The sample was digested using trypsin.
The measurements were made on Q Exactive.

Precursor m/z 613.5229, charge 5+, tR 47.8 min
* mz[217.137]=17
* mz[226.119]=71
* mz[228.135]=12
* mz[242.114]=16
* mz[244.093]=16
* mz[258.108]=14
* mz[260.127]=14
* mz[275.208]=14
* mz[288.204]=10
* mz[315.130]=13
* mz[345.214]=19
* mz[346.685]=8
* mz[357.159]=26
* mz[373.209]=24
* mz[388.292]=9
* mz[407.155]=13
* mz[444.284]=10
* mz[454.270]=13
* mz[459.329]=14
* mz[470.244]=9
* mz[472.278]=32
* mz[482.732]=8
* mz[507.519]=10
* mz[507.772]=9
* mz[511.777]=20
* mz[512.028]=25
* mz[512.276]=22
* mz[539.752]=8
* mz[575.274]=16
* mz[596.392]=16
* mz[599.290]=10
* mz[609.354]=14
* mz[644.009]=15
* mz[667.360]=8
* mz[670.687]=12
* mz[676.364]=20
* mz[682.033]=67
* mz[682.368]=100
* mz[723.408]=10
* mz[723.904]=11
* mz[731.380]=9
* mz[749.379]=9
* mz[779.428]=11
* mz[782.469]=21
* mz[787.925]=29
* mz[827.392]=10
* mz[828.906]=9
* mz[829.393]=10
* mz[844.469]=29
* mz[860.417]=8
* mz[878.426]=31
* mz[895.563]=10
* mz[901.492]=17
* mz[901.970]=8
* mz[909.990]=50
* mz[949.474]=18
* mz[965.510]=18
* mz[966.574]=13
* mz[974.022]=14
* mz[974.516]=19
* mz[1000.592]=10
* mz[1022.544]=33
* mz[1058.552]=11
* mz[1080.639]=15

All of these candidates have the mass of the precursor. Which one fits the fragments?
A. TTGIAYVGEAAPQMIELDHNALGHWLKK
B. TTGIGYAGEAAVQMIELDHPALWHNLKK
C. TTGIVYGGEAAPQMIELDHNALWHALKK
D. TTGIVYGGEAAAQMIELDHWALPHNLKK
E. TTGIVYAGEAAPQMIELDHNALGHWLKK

C: TTGIVYGGEAAPQMIELDHNALWHALKK.

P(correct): 0.99
Fragment ions: y2 at 275.208, y3 at 388.292, y4 at 459.329, y5 at 596.392, y6 at 782.469, y7 at 895.563, y9 at 1080.639, y10(2+) at 609.354, y12(2+) at 723.408, y13(2+) at 787.925, y14(2+) at 844.469, y15(2+) at 909.990, y16(2+) at 974.022, y17(2+) at 1022.544, y17(3+) at 682.033, b3 at 260.127, b4 at 373.209, b5 at 472.278, b8 at 749.379, b9 at 878.426, b10 at 949.474, y16-NH3(2+) at 965.510, b3-H2O at 242.114, b5-H2O at 454.270, b8-H2O at 731.380, b9-H2O at 860.417, a4 at 345.214, a5 at 444.284, int PQ at 226.119, int GGE at 244.093, int GEA at 258.108, int GGEA at 315.130, int PQM at 357.159, int YGGE at 407.155, int PQMI at 470.244, int PQMIE at 599.290, y17(3+) 13C at 682.368, y12(2+) 13C at 723.904, y16(2+) 13C at 974.516